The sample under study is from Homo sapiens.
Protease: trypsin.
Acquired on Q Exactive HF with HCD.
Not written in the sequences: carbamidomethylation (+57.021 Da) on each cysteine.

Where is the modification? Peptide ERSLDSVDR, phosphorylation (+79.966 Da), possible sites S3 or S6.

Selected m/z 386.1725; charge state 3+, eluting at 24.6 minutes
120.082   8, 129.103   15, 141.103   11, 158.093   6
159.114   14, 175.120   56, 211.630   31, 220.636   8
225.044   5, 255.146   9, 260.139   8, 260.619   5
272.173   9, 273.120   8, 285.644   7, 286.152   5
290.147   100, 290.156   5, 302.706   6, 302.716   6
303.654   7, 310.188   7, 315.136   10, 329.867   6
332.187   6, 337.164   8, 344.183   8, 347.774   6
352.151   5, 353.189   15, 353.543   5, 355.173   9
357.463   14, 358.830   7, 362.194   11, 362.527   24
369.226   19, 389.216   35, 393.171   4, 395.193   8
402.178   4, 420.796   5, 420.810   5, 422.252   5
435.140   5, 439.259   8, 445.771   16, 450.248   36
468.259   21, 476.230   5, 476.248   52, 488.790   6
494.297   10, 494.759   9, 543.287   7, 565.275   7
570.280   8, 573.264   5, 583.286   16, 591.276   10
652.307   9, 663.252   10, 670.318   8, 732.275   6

The residue carrying it is S3: ERS(+79.97)LDSVDR. y4 at 476.248 and y5 at 591.276 can be explained by S3 but not by S6.

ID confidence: near certain
Marked peaks:
290.147 → y2
175.120 → y1
476.248 → y4
389.216 → y3
468.259 → b4-H3PO4
583.286 → b5-H3PO4
591.276 → y5
663.252 → b5-H2O
355.173 → b3-H3PO4
273.120 → y2-NH3
670.318 → b6-H3PO4
158.093 → y1-NH3
573.264 → y5-H2O
286.152 → b2
435.140 → b3-H2O